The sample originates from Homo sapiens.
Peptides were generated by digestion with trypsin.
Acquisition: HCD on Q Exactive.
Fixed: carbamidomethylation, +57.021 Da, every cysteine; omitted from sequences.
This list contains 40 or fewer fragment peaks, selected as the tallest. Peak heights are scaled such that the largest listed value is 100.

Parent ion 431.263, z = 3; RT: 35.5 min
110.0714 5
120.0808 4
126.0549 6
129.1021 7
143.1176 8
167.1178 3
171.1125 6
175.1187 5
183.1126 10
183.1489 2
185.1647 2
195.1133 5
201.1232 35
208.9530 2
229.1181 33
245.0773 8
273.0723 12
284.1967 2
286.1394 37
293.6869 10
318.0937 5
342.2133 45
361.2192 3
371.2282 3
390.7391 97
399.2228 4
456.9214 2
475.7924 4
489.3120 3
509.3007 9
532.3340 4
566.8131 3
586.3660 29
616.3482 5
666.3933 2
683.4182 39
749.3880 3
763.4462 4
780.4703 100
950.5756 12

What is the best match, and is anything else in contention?
IDIGLPPPKVSR
Estimated confidence: secure
Other possibilities: none found

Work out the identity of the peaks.
internal IG-CO = 143.1176, internal PP-CO = 167.1178, internal IG = 171.1125, y1+ = 175.1187, internal PP = 195.1133, a2+ = 201.1232, b2+ = 229.1181, internal IGL = 284.1967, internal DIG = 286.1394, y5++ = 293.6869, y6++ = 342.2133, y3+ = 361.2192, a4+ = 371.2282, y7++ = 390.7391, b4+ = 399.2228, y9++ = 475.7924, y4+ = 489.3120, y10++ = 532.3340, y5+ = 586.3660, y6-NH3+ = 666.3933, y6+ = 683.4182, y7-NH3+ = 763.4462, y7+ = 780.4703, y9+ = 950.5756

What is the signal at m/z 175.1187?
m/z: 175.1187 | Ion: y1+ | Description: the last residue (R), charge 1+

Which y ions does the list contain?
y1, y3, y4, y5, y6, y7, y9 and y10.

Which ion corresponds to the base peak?
m/z 780.4703 is labelled y7+, which refers to the last 7 residues (PPPKVSR), charge 1+.